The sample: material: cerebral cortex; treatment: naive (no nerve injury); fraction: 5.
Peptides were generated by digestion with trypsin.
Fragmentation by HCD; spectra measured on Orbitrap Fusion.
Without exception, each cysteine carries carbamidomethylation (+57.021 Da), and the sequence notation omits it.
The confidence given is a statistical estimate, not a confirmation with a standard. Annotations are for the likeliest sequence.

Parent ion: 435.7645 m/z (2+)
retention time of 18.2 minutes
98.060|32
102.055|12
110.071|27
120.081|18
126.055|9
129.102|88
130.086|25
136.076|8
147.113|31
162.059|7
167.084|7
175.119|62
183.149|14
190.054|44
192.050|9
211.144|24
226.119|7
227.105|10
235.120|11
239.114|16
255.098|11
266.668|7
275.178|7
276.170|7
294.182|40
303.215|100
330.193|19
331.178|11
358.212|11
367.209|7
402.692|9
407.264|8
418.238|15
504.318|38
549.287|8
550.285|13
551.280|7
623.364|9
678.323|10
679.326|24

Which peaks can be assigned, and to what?
y1 +K	147.11
y2 +F	294.18
y3 +L	407.26
y4 +P	504.32
b3 +KTH	367.21
y1-H2O	129.10
y1-NH3	130.09
y2-H2O	276.17
int. PLF	358.21
Imm-H	110.07
Imm-F	120.08

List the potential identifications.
{"KTHPLFK": "98%"}